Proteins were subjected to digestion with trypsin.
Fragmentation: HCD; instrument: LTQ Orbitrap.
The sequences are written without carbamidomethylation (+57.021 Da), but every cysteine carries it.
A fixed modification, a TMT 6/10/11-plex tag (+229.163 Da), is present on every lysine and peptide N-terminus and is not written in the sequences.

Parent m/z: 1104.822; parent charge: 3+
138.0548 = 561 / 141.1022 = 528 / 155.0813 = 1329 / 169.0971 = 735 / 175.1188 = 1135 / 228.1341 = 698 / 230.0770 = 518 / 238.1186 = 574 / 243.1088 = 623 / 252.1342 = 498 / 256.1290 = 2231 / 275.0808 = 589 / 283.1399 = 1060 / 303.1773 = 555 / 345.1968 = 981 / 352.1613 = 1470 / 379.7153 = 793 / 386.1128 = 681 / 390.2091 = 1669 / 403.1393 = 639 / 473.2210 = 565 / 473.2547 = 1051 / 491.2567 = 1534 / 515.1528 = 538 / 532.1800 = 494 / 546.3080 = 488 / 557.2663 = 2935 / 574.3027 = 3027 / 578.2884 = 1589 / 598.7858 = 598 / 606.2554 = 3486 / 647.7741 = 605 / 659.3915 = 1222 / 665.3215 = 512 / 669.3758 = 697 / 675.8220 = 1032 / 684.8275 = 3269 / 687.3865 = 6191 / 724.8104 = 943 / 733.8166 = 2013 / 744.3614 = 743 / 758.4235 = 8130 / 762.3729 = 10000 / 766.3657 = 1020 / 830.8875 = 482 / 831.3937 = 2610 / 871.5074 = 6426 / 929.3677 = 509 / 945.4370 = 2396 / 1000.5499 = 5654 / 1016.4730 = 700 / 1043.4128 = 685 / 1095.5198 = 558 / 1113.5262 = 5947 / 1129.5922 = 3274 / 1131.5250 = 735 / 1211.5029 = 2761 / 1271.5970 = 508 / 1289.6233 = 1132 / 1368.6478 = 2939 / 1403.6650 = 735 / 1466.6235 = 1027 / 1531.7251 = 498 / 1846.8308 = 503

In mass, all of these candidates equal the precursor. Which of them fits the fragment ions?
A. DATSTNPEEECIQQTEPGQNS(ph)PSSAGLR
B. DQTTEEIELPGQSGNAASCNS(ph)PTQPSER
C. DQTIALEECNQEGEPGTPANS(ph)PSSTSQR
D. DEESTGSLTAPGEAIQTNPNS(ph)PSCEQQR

C fits best. Count of matched b and y ions: 3 for A, 4 for B, 25 for C and 3 for D.

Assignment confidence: secure, 99%
Fragment assignments:
175.12: y1
303.18: y2
390.21: y3
491.26: y4
578.29: y5
665.32: y6
762.37: y7
929.37: y8
1043.41: y9
1211.50: y11
606.26: y11++
1466.62: y14
733.82: y14++
345.20: b1
473.25: b2
574.30: b3
687.39: b4
758.42: b5
871.51: b6
1000.55: b7
1129.59: b8
1289.62: b9
1403.67: b10
1531.73: b11
1846.83: b14
744.36: y7-H2O
831.39: y8-H3PO4
945.44: y9-H3PO4
473.22: y9-H3PO4++
1016.47: y10-H3PO4
1113.53: y11-H3PO4
647.77: y12-H2O++
1368.65: y14-H3PO4
684.83: y14-H3PO4++
724.81: y14-H2O++
669.38: b4-H2O
546.31: a3
659.39: a4
141.10: internal PA-CO
155.08: internal PG
169.10: internal PA
238.12: internal PGT-H2O
243.11: internal NQ
256.13: internal PGT
275.08: internal CN
283.14: internal PAN
403.14: internal CNQ
532.18: internal ECNQ